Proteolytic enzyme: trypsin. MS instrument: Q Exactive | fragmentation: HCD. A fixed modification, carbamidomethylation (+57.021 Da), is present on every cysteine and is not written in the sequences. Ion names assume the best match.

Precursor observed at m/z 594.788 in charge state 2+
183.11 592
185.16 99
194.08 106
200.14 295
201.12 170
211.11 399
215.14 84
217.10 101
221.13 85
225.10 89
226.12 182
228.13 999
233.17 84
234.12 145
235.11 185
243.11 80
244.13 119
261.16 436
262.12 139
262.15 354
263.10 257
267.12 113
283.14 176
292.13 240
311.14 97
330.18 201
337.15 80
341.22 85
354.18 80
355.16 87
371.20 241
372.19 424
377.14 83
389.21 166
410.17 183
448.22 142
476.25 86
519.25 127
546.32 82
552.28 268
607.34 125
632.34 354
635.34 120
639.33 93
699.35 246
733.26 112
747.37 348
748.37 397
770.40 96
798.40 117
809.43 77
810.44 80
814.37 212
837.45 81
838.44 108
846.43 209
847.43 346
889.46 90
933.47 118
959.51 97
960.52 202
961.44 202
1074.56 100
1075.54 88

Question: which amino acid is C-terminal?
Lysine, i.e. K.

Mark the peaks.
* 200.14 = a(2)
* 211.11 = b(2)-NH3
* 228.13 = b(2)
* 244.13 = y(2)-NH3
* 261.16 = y(2)
* 371.20 = y(3)-H2O
* 372.19 = y(3)-NH3
* 377.14 = int. NFD
* 389.21 = y(3)
* 410.17 = int. FDF
* 552.28 = y(4)
* 699.35 = y(5)
* 814.37 = y(6)
* 961.44 = y(7)

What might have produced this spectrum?
LNFDFYQNK 99%
Another precursor seems to contribute: INLVDLAGSER (2+, m/z 593.83): b(3) 341.22, y(5) 519.25, y(6) 632.34, y(7) 747.37, y(8) 846.43, y(9) 959.51